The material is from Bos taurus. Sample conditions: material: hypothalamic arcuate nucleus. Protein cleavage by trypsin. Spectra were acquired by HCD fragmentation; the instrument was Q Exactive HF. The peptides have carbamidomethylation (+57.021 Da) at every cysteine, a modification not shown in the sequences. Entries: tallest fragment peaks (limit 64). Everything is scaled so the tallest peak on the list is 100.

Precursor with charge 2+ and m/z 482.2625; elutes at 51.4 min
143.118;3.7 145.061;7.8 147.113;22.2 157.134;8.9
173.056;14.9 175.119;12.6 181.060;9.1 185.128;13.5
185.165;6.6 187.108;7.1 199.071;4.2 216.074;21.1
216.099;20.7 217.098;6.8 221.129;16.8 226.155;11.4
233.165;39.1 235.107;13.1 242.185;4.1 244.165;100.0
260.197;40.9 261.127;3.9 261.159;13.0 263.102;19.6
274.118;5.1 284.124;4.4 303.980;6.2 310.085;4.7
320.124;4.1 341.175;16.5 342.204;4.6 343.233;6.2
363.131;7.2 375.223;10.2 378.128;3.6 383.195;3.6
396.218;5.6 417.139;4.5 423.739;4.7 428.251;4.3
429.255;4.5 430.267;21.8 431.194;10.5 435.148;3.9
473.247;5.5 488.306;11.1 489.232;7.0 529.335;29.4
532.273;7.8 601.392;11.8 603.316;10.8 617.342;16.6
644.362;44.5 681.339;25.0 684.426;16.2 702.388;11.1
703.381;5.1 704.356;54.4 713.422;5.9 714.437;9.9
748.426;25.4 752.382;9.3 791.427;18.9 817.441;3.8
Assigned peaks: 147.11 [y1] | 199.07 [b2-NH3] | 216.10 [b2] | 242.19 [y2-H2O] | 260.20 [y2] | 363.13 [b3] | 375.22 [y3] | 488.31 [y4] | 601.39 [y5] | 684.43 [y6-CH4SO] | 748.43 [y6]
Peptide matches:
#1 SQM(ox)ILDLK (prob. 99%)
Modifications: oxidation on M3 | Formula: C41H74N10O14S | Precursor error: -0.2 ppm | Bonds covered: 6 of 7 | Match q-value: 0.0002 | Protein match: 4a-hydroxytetrahydrobiopterin dehydratase (TXNDC15, A0AAA9TYR8) | Observed mass: 962.510 Da | Order not fixed by the main ion series: S1-Q2